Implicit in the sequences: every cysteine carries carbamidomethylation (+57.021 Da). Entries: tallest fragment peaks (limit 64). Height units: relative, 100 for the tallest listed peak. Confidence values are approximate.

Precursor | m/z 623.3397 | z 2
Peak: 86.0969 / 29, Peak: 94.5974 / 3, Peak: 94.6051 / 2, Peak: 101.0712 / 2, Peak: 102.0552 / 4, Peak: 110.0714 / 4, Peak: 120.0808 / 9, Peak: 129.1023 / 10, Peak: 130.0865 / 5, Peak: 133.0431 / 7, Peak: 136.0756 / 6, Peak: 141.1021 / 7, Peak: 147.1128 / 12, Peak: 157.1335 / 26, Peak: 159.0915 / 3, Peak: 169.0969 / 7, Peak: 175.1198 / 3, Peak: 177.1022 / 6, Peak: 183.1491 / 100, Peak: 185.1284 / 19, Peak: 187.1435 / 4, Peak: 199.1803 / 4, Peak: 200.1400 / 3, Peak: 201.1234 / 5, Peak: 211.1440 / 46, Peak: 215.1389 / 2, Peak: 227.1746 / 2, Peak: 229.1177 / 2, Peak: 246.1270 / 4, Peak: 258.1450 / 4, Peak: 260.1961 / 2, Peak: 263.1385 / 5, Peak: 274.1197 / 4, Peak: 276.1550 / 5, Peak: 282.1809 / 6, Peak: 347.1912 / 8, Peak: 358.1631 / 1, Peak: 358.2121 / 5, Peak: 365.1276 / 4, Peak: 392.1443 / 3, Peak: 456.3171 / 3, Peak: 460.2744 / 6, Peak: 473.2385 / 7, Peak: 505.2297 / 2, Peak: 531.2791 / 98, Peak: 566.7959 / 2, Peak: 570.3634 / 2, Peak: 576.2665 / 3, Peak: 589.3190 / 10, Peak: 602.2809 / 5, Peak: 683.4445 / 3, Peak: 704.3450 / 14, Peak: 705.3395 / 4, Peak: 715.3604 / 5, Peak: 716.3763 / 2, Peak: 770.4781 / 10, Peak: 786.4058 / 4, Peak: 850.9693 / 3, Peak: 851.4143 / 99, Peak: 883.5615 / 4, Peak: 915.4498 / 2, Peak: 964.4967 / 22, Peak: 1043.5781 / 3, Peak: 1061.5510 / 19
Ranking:
1. LAPIFDELAEK, 99%
Mods: none
Theoretical neutral mass: 1244.6653 Da
Bond coverage: 10 of 10
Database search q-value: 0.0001
Protein match: Protein disulfide-isomerase (PSYICH_LOCUS4166, A0A9P0CMB4)
Residues: 400-410
Protein's organism: Psylliodes chrysocephalus
Residues whose order the peaks leave open: none
Labelled peaks: 86.0969 -> L/I immonium; 102.0552 -> E immonium; 120.0808 -> F immonium; 129.1023 -> y1-H2O; 130.0865 -> y1-NH3; 141.1021 -> int. AP-CO; 147.1128 -> y1; 157.1335 -> a2; 169.0969 -> int. AP; 183.1491 -> int. PI-CO; 185.1284 -> b2; 211.1440 -> int. PI; 258.1450 -> y2-H2O; 276.1550 -> y2; 282.1809 -> b3; 347.1912 -> y3; 358.1631 -> int. DEL; 358.2121 -> int. PIF; 392.1443 -> int. FDE; 460.2744 -> y4; 473.2385 -> int. PIFD; 505.2297 -> int. IFDE; 531.2791 -> y9^2; 566.7959 -> y10^2; 589.3190 -> y5; 602.2809 -> int. PIFDE; 704.3450 -> y6; 715.3604 -> int. PIFDEL; 786.4058 -> b7; 851.4143 -> y7; 964.4967 -> y8; 1061.5510 -> y9

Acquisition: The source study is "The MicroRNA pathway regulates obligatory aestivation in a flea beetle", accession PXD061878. Sample origin: Psylliodes chrysocephalus. Protease for the digest: trypsin. The instrument in this experiment was Q Exactive; ions were fragmented by HCD.